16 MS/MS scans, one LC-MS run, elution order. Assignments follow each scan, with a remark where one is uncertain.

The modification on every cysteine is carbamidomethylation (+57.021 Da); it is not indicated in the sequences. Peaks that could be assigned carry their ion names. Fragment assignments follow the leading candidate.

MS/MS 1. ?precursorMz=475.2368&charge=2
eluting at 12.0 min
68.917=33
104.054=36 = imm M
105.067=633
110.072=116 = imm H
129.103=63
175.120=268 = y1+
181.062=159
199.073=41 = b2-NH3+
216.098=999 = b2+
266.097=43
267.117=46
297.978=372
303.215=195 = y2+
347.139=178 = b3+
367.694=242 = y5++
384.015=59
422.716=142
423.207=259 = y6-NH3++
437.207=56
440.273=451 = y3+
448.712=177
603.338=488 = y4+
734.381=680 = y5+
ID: SQMYHKR
P(correct): 99%
Modifications: none
Calculated monoisotopic mass: 948.4600 Da
Explained intensity: 69%

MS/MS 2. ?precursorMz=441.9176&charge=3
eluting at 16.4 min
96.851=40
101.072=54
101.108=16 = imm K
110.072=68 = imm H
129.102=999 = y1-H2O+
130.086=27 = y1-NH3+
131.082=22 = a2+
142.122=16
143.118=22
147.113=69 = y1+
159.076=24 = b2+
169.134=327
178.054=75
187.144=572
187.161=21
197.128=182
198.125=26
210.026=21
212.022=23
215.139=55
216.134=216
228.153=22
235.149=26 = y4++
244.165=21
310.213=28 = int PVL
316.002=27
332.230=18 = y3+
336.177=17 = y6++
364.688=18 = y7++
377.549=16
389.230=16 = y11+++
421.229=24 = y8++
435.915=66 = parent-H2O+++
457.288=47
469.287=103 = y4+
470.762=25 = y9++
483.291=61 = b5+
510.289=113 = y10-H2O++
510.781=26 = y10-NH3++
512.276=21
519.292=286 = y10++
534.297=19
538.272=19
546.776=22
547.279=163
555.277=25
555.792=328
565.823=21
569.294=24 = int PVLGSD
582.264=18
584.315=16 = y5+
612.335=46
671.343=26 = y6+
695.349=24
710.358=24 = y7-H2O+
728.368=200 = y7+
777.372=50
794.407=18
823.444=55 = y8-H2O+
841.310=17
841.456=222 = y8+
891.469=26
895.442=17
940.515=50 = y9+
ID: ASKPVLGSDHGKK
P(correct): 99%
Modifications: none
Calculated monoisotopic mass: 1322.7306 Da
Explained intensity: 51%

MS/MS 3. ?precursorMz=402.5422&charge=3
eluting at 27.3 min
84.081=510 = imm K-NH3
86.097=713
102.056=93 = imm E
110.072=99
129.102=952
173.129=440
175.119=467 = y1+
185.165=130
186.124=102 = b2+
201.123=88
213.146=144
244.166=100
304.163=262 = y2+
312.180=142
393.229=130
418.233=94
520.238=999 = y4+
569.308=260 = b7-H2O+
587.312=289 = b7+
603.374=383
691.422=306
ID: KGASVGSVSEER
P(correct): 90%
Modifications: none
Calculated monoisotopic mass: 1204.6048 Da
Explained intensity: 44%

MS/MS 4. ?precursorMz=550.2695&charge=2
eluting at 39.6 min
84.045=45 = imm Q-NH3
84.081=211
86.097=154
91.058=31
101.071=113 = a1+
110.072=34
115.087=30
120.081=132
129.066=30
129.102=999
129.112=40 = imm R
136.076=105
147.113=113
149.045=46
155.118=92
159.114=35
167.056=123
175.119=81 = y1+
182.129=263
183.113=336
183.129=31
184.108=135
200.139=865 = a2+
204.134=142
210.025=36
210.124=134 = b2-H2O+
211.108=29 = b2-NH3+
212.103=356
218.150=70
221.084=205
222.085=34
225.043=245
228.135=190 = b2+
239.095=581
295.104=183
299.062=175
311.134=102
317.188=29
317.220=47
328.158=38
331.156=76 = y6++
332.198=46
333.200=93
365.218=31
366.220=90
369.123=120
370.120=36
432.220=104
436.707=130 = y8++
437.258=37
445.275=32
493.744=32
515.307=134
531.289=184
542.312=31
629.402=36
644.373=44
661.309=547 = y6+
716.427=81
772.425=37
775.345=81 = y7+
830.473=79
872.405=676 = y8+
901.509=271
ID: QVPNPTCGAR
P(correct): 90%
Modifications: only the fixed ones
Calculated monoisotopic mass: 1098.5240 Da
Explained intensity: 31%
Probably co-isolated: AKANSLAQLGK, 2+, precursor 550.83. Ions: y1+ 147.113, y2+ 204.134, y3+ 317.220, y4+ 445.275, y6+ 629.402, y7+ 716.427, y8+ 830.473, y9+ 901.509

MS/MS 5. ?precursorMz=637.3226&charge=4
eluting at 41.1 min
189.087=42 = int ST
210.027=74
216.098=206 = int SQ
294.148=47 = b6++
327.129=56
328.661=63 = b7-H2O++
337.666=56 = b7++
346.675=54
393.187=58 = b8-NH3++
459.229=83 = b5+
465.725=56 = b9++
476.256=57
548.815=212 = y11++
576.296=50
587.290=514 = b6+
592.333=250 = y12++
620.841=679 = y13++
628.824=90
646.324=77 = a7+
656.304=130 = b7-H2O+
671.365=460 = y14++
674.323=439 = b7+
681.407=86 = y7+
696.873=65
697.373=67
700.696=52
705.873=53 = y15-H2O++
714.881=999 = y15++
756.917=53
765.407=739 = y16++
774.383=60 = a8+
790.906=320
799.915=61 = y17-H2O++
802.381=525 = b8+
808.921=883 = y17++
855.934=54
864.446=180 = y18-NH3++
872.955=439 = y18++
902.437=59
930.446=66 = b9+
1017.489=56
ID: ARGSSQSQQSTSTGSSTARPGLAAPR
P(correct): 90%
Modifications: none
Calculated monoisotopic mass: 2545.2593 Da
Explained intensity: 87%

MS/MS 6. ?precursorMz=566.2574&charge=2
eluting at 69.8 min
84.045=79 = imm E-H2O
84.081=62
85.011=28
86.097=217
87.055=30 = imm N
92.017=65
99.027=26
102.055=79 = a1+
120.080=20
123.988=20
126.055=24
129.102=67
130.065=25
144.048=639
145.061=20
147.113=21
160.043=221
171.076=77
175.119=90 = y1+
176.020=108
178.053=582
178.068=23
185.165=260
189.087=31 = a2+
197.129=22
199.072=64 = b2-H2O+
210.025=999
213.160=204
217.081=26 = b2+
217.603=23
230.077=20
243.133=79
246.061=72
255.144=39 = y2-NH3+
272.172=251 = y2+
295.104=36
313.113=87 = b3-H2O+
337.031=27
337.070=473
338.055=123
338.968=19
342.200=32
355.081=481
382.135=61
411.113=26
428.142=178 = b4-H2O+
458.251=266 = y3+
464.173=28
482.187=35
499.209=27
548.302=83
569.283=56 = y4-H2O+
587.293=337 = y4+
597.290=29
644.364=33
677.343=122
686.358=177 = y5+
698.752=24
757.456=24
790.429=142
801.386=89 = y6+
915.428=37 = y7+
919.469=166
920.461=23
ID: ESNDVEWPR
P(correct): 99%
Modifications: none
Calculated monoisotopic mass: 1130.4993 Da
Explained intensity: 24%

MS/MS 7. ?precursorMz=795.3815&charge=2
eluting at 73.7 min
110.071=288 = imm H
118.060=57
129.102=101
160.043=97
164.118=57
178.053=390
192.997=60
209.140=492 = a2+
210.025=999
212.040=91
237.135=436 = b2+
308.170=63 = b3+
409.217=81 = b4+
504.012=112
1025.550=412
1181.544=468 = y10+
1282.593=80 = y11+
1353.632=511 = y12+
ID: HVATPSMTMAPYQR
P(correct): 60%

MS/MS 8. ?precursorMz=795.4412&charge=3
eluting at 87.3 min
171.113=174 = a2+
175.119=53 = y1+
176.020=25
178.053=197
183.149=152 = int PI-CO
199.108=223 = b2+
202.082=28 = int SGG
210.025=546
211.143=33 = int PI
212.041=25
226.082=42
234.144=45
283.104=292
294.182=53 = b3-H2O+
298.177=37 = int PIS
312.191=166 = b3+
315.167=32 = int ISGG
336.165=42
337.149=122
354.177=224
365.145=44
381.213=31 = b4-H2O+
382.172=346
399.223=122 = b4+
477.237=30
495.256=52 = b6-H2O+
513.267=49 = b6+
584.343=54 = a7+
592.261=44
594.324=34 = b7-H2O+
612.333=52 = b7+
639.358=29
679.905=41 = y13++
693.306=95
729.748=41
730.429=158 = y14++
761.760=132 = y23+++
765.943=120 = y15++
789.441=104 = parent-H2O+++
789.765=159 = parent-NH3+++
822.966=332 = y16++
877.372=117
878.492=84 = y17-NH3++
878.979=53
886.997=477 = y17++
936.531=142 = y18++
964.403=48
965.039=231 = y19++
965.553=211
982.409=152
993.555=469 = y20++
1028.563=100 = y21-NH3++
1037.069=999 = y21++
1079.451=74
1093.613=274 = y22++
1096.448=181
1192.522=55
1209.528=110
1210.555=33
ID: TPISGGVQNATSAHALPRPALAVR
P(correct): 90%
Modifications: none
Calculated monoisotopic mass: 2383.3084 Da
Explained intensity: 62%

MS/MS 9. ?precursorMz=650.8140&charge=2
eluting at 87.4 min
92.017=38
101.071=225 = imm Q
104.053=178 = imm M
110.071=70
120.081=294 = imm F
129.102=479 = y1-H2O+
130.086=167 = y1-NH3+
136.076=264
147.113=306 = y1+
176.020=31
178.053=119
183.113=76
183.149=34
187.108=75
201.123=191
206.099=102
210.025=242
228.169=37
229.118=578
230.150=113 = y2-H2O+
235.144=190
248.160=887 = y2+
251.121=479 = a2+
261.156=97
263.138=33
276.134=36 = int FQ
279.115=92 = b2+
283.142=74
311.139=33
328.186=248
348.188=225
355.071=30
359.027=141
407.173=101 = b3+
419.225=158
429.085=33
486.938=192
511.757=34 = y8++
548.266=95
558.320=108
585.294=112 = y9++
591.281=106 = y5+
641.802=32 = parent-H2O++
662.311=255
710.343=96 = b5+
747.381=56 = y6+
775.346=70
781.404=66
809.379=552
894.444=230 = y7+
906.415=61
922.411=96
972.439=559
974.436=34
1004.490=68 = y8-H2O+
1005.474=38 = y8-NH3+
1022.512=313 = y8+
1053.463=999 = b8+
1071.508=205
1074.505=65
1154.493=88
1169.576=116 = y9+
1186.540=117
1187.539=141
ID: MFQFRPMDTK
P(correct): 99%
Modifications: none
Calculated monoisotopic mass: 1299.6104 Da
Explained intensity: 49%
Probably co-isolated: IDVYFNEASGGK, 2+, precursor 650.31. Ions: b2+ 229.118, y3+ 261.156, b3+ 328.186, y4+ 348.188, y5+ 419.225, y6+ 548.266, y7+ 662.311, y8+ 809.379, y9+ 972.439, y10+ 1071.508, y11+ 1186.540

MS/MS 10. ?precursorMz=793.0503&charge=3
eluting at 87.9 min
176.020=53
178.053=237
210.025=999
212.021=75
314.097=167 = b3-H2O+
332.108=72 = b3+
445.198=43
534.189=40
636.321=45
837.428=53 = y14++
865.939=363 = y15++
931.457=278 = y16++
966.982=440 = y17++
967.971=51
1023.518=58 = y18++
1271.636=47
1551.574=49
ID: DSEIAMGGYQPYHLSTRQPAR
P(correct): 90%
Modifications: none
Calculated monoisotopic mass: 2376.1281 Da
Explained intensity: 47%

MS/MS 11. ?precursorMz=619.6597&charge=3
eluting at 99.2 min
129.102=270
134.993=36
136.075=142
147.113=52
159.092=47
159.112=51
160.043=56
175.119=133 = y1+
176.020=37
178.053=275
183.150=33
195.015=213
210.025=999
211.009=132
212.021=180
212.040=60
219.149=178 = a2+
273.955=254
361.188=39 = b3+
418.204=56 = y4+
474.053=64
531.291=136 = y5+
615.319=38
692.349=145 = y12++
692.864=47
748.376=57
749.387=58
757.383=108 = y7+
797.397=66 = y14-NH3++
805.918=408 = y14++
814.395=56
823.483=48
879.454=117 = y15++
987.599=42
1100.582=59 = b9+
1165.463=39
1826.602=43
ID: VFNILRENNPELAGDR
P(correct): 99%
Modifications: none
Calculated monoisotopic mass: 1855.9541 Da
Explained intensity: 30%

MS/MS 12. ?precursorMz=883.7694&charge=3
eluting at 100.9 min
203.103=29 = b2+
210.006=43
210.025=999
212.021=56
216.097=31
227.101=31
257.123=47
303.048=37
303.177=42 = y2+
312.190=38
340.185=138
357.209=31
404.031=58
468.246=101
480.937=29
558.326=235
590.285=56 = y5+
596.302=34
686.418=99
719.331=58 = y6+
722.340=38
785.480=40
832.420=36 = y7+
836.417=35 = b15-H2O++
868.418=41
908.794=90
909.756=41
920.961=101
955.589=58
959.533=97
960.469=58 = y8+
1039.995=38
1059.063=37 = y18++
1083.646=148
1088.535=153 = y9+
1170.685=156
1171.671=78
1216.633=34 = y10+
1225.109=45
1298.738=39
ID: TTSDQLKDETSNLKQQLEASEQR
P(correct): 90%
Modifications: none
Calculated monoisotopic mass: 2648.2889 Da
Explained intensity: 15%

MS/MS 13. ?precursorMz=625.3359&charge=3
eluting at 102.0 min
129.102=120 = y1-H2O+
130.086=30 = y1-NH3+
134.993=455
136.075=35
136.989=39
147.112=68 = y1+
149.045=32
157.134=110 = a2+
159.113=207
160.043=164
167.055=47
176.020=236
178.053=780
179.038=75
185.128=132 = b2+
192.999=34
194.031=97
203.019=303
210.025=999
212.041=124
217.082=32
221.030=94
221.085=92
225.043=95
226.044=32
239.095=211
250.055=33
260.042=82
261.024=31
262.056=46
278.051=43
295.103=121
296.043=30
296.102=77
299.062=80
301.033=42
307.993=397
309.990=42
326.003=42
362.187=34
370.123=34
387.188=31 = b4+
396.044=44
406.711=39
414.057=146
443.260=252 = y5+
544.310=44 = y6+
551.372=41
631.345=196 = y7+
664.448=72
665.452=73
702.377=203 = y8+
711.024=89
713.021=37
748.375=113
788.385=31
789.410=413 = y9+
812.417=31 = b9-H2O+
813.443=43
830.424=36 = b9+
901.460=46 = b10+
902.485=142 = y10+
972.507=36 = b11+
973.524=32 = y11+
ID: LASDIATSAAALSASTPAGAK
P(correct): 99%
Modifications: none
Calculated monoisotopic mass: 1872.9793 Da
Explained intensity: 24%

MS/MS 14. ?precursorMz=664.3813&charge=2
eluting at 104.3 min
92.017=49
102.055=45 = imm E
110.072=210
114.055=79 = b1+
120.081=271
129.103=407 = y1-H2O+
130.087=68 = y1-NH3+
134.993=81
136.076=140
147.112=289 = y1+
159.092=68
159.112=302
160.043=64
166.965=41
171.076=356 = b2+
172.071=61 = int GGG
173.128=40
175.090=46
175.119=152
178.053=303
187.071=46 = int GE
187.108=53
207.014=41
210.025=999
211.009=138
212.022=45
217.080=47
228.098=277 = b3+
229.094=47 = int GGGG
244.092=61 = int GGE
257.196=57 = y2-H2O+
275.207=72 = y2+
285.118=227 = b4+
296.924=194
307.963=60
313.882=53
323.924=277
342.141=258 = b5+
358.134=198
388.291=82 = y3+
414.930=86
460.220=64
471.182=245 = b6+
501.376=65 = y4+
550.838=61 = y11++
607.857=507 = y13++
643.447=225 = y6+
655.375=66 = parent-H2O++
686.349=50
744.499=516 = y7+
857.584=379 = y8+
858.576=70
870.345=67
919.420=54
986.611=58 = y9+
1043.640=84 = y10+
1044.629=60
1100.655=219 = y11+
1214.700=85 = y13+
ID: [Acetyl]-AGGGGELTAALLKK
P(correct): 99%
Modifications: acetylation on the N-terminus
Calculated monoisotopic mass: 1326.7507 Da
Explained intensity: 53%

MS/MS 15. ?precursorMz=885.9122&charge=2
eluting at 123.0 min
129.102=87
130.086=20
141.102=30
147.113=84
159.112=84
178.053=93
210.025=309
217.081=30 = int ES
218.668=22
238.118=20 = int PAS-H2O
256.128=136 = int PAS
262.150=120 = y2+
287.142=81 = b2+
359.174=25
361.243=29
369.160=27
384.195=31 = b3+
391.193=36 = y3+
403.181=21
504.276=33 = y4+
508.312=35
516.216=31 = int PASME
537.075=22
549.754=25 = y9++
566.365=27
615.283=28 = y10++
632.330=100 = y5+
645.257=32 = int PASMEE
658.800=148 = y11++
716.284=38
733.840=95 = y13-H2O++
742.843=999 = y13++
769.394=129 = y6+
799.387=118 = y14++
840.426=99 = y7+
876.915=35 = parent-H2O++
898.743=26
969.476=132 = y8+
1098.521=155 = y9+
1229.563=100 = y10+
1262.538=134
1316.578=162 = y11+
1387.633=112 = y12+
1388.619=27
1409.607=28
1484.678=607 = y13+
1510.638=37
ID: [Acetyl]-MIPASMEEAHQLESR
P(correct): 99%
Modifications: acetylation on the N-terminus
Calculated monoisotopic mass: 1769.8077 Da
Explained intensity: 75%

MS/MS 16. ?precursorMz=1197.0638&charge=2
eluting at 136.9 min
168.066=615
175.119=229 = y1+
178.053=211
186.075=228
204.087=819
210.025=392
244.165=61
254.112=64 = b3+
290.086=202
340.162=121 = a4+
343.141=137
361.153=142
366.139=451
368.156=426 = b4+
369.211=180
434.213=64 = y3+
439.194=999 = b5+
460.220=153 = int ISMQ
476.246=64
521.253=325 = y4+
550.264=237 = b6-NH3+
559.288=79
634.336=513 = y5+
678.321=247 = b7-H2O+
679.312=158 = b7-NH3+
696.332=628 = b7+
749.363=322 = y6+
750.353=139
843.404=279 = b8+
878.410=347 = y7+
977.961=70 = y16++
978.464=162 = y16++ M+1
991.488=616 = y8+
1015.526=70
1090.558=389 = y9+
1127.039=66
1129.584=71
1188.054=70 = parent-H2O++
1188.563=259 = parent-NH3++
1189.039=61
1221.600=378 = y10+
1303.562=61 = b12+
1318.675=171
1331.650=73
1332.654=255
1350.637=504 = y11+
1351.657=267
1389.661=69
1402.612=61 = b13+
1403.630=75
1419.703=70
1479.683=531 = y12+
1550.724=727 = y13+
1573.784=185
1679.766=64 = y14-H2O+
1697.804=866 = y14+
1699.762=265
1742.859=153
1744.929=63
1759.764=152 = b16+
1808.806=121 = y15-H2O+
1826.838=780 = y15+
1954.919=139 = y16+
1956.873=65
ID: [Gln->pyro-Glu]-QAANAKEFAEEMVLEDISMQR
P(correct): 99%
Modifications: cyclisation to pyroglutamate on the N-terminus
Calculated monoisotopic mass: 2392.1039 Da
Explained intensity: 66%

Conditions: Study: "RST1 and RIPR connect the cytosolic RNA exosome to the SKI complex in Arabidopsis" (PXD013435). Organism of origin: Arabidopsis thaliana. The sample was digested using trypsin. The spectra were recorded on Q Exactive.